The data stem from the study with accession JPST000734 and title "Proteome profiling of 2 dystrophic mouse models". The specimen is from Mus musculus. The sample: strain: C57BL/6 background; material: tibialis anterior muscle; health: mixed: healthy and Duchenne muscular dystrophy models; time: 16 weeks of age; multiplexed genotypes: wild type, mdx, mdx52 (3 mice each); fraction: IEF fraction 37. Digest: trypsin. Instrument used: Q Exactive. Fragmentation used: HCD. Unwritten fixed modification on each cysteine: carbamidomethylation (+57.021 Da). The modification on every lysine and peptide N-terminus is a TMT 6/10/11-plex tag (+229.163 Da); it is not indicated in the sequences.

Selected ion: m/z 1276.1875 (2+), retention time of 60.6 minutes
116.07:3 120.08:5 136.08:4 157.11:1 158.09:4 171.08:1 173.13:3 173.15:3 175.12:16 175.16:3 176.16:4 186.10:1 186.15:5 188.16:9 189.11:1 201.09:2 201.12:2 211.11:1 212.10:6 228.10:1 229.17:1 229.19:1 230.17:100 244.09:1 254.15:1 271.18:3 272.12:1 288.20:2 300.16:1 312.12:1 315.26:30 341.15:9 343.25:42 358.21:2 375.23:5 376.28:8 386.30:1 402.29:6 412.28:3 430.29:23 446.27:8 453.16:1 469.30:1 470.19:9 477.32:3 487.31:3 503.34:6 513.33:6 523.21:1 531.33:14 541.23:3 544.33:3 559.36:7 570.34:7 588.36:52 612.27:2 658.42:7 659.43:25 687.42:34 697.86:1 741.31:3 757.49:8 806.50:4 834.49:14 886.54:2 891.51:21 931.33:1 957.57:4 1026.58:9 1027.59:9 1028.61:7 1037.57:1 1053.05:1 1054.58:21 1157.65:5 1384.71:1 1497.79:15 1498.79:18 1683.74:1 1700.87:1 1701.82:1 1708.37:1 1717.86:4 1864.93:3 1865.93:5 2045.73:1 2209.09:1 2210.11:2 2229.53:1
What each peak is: 120.08 immonium F | 136.08 immonium Y | 157.11 y1-18 | 158.09 y1-17 | 173.13 internal SL-28 | 175.12 y1 | 201.09 internal EA | 201.12 internal SL | 212.10 internal PN | 230.17 whole tag | 244.09 internal NE | 271.18 y2-17 | 272.12 internal EAA | 288.20 y2 | 300.16 internal AEV | 315.26 a1 | 341.15 internal PNE | 343.25 b1 | 358.21 y3-17 | 375.23 y3 | 402.29 a2 | 412.28 b2-18 | 430.29 b2 | 446.27 y4 | 470.19 internal PNEE | 503.34 a3 | 513.33 b3-18 | 531.33 b3 | 541.23 internal PNEEA | 559.36 y5 | 570.34 b4-18 | 588.36 b4 | 612.27 internal PNEEAA | 658.42 y6 | 659.43 a5 | 687.42 b5 | 757.49 y7 | 806.50 a6 | 834.49 b6 | 886.54 y8 | 891.51 b7 | 957.57 y9 | 1026.58 a8 | 1027.59 a8 isotope | 1028.61 y10 | 1054.58 b8 | 1157.65 y11 | 1497.79 y14 | 1498.79 y14 isotope | 1717.86 y16 | 1864.93 y17 | 1865.93 y17 isotope
Proposed peptide: ISTGVFGYPNEEAAEVVLASLR
How sure: 0.99
Formula: C112[13C]4H184N27[15N]O36
Matched intensity: 88%
Observed mass: 2550.360 Da
Cleavage: one end was not made by the enzyme